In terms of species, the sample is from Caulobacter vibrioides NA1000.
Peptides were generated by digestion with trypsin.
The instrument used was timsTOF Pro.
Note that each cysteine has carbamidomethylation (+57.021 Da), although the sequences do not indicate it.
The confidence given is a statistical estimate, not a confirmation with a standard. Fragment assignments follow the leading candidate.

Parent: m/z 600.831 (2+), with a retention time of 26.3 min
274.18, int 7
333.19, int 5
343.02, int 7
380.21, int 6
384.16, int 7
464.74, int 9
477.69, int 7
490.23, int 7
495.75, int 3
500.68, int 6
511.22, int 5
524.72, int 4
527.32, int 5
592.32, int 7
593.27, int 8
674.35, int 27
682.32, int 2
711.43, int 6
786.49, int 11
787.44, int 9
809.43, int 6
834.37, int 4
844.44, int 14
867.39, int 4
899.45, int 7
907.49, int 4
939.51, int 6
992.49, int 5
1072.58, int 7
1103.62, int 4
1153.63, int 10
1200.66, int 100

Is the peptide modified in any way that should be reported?
No, there is none to report.

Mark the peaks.
490.23  y4
674.35  y6
787.44  y7
844.44  y8
1072.58  y10
527.32  b5
711.43  b7
939.51  y9-H2O
809.43  b8-NH3
592.32  p-NH3++
1200.66  p

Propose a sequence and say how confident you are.
KDLGIALDEAR, 99%

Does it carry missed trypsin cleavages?
n = 1; after K1.

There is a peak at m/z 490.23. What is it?
The ion observed at m/z 490.23 is y4. It represents the last 4 residues (DEAR), charge 1+.